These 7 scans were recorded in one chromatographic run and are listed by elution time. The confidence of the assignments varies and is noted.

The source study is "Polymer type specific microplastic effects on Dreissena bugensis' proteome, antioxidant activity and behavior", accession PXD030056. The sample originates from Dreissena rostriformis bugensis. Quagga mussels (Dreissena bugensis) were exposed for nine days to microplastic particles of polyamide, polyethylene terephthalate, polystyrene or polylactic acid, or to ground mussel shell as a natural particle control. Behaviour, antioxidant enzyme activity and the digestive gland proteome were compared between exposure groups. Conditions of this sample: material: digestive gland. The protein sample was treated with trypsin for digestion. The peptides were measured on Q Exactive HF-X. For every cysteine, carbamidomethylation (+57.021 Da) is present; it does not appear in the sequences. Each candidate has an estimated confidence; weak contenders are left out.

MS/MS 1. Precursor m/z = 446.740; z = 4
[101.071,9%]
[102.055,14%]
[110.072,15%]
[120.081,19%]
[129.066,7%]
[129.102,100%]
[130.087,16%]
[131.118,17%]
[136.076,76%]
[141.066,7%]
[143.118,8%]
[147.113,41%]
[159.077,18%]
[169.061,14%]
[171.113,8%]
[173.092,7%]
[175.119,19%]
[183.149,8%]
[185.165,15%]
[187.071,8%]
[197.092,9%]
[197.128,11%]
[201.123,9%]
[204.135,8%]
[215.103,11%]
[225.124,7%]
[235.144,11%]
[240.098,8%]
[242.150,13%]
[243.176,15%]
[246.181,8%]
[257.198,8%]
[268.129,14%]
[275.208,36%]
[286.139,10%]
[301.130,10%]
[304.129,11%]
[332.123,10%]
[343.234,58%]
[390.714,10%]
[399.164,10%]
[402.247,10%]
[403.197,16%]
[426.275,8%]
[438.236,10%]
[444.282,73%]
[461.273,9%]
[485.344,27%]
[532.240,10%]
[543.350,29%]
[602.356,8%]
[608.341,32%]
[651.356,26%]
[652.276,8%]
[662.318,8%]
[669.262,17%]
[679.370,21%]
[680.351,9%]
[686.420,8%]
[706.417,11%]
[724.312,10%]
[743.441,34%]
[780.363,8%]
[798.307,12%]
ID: IQQQ(+0.98)YHEIGGGSPIKK (prob. 45%); alternatively IQQ(+0.98)QYHEIGGGSPIKK (prob. 35%); alternatively IQQQYHEIGGGSPIKK selected as M+1 (prob. 10%)
Identified fragments under the best match: y1-H2O 129.102, immonium Y 136.076, y1 147.113, y2 275.208, y8 743.441, y4 485.344, y1-NH3 130.087, y4^2 243.176, immonium H 110.072, immonium E 102.055, b2 242.150, immonium Q 101.071, y7 686.420, y2-H2O 257.198, b5 662.318, b2-NH3 225.124

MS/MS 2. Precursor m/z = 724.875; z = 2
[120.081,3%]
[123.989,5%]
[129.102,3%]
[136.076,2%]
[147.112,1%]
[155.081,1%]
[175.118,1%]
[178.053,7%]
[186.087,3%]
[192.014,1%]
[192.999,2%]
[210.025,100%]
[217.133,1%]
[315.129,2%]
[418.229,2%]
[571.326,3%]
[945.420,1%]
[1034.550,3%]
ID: ANEVSSMVLVGDVK selected as M+1 (prob. 90%)
Identified fragments: b2 186.087, y1-H2O 129.102, y10 1034.550, b3 315.129, y4 418.229, y1 147.112

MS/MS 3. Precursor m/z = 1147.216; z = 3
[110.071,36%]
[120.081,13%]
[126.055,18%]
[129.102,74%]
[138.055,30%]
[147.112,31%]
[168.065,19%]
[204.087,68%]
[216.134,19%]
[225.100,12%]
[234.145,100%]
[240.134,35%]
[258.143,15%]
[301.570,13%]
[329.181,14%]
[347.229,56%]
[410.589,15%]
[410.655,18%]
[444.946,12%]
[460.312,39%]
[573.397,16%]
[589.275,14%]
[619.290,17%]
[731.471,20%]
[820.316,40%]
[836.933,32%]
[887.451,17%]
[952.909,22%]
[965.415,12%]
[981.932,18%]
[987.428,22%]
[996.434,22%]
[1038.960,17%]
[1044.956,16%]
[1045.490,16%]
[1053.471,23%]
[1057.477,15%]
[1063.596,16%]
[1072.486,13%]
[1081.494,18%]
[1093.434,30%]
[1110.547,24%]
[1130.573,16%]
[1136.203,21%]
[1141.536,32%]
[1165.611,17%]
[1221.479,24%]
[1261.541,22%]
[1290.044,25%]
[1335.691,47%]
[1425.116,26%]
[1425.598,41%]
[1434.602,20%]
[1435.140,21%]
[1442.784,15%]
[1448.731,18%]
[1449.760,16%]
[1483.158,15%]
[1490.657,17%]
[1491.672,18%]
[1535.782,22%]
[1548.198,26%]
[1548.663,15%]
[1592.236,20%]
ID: not identified

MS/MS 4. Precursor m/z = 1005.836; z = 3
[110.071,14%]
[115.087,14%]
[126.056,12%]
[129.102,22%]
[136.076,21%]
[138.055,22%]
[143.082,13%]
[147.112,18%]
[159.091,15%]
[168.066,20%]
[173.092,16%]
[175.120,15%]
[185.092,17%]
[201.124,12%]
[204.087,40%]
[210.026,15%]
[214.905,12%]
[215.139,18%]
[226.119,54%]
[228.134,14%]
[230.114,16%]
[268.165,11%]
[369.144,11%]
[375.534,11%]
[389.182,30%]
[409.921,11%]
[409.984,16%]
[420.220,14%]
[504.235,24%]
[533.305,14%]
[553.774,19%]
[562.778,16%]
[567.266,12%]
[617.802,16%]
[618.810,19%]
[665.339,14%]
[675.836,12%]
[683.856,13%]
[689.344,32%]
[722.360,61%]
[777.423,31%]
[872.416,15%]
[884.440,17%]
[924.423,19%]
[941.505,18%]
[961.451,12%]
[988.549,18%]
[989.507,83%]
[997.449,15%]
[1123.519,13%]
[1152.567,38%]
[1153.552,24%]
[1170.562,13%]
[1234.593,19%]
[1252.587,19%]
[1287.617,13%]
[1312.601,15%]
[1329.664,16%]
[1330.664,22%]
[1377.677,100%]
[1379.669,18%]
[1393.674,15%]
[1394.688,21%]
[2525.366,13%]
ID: ATLQGHGGW(+15.99)VTQIATTPQYPDMILSASR (prob. 40%); alternatively something unlisted (prob. 60%)
Identified fragments: y12 1377.677, y9 989.507, b8 722.360, int PQ 226.119, y10 1152.567, y12^2 689.344, y7 777.423, int PQY 389.182, immonium Y 136.076, b9 924.423, b12-H2O 1234.593, b12 1252.587, b11-H2O^2 553.774, int TL 215.139, b12-H2O^2 617.802, int TQ 230.114, b11^2 562.778, b2 173.092, y1 175.120, immonium W 159.091, y4 420.220, b7 665.339, immonium H 110.071, y5 533.305, int VT 201.124, b3-H2O 268.165

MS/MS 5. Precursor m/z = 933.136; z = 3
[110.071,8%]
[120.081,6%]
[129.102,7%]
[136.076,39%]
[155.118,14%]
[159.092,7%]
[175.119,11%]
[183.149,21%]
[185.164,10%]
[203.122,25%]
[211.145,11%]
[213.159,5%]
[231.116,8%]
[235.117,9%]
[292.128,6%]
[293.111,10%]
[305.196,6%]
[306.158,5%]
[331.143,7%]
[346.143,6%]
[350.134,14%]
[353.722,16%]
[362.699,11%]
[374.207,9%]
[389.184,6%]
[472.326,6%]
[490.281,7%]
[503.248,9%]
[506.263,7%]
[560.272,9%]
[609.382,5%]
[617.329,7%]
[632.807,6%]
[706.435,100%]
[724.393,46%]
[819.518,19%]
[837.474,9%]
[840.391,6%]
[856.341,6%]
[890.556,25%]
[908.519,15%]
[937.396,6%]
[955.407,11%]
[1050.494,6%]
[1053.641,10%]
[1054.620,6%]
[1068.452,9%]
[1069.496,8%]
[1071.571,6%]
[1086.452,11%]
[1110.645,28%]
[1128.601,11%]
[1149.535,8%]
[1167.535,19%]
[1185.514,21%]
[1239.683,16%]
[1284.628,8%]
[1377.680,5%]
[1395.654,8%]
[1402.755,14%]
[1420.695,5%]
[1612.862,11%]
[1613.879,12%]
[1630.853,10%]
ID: VMDSGDGVSHTVPIYEGYALPHAILR (prob. 99%)
Identified fragments: y6 706.435, immonium Y 136.076, y10 1110.645, y8 890.556, a2 203.122, b12 1185.514, int PI-CO 183.149, y7 819.518, y6^2 353.722, y11 1239.683, int YEG 350.134, y12 1402.755, y1 175.119, b11 1086.452, int PI 211.145, int YE 293.111, int PIYE 503.248, int PIY 374.207, int PIYEG 560.272, int PH 235.117, b11-H2O 1068.452, b2 231.116, immonium H 110.071, b14 1395.654, y5^2 305.196, y4 472.326, int GYA 292.128, b3 346.143, y5 609.382, int PHA 306.158

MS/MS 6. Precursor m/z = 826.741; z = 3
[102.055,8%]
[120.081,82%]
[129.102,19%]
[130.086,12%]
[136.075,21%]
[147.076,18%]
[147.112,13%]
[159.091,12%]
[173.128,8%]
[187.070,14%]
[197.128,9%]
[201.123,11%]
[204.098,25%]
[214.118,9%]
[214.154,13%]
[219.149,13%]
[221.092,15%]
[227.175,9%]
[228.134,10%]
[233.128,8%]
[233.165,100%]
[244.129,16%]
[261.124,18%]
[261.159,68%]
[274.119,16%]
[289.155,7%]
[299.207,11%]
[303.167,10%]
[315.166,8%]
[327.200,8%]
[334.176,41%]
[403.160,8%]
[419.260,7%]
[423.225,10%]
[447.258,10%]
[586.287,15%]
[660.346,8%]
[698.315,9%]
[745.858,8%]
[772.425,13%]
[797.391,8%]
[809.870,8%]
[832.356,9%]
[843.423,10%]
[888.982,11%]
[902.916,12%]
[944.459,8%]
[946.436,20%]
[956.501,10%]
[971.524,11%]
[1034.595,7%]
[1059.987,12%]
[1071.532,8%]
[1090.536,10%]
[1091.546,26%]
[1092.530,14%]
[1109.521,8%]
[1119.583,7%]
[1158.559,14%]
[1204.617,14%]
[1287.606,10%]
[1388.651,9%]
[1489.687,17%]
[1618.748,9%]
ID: LFVGGISWETSE(+14.02)SDLKEYFEK (prob. 65%); alternatively something unlisted (prob. 35%)
Identified fragments: a2 233.165, immonium F 120.081, b2 261.159, immonium Y 136.075, y15^2 946.436, y1-H2O 129.102, y12 1489.687, int SW 274.119, y4 586.287, y9 1158.559, y1 147.112, immonium W 159.091, y18^2 1059.987, y14^2 902.916, y1-NH3 130.086, int IS 201.123, int GGI 228.134, y7 956.501, y3 423.225, y6 843.423, b10 1090.536, int VGG 214.118, y5-NH3 698.315, y13 1618.748, y11 1388.651, immonium E 102.055, y19^2 1109.521, int IS-CO 173.128, int VGGI 327.200, y13^2 809.870, int SWE 403.160, y8 1071.532, int GGIS 315.166

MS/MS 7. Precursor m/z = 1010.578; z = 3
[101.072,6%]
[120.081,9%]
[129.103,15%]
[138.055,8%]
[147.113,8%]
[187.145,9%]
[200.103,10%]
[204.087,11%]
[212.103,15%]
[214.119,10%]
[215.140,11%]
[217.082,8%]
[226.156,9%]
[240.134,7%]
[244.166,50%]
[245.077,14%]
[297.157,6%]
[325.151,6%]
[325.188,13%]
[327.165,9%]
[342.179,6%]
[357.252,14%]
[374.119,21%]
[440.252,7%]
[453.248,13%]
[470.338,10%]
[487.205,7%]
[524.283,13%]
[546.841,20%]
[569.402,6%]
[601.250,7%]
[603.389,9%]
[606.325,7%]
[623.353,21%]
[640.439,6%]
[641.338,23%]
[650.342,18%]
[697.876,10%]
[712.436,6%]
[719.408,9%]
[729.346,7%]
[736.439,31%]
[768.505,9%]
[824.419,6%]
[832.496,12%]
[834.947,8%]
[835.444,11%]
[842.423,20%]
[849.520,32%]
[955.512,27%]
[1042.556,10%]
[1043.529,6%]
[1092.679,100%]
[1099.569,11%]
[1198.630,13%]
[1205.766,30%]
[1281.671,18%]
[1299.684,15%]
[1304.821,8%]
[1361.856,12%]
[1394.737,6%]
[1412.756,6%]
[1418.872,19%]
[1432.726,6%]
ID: DEELNKLLSGVTIAQGGVLPNIQAVLLPK (prob. 99%)
Identified fragments: y10 1092.679, y2 244.166, y11 1205.766, b8 955.512, b12-H2O^2 641.338, b3 374.119, int PNIQAV 623.353, y10^2 546.841, b7 842.423, y14 1418.872, b12^2 650.342, b12-H2O 1281.671, y1-H2O 129.103, int PN 212.103, b12 1299.684, b2 245.077, y3 357.252, b11 1198.630, int PNIQA 524.283, int PNIQ 453.248, int LPN 325.188, y13 1361.856, int TI 215.140, b10 1099.569, b16^2+i 835.444, int AQ 200.103, y4 470.338, b13-H2O^2 697.876, b9 1042.556, int GGV 214.119, y7 768.505, y2-H2O 226.156, int TI-CO 187.145, y11^2 603.389, b16^2 834.947, y1 147.113, a2 217.082, y12 1304.821, b4 487.205, b6 729.346, b5 601.250, b7-H2O 824.419, y5 569.402, int QGGV 342.179, b13 1412.756, y6 640.439, immonium Q 101.072, b13-H2O 1394.737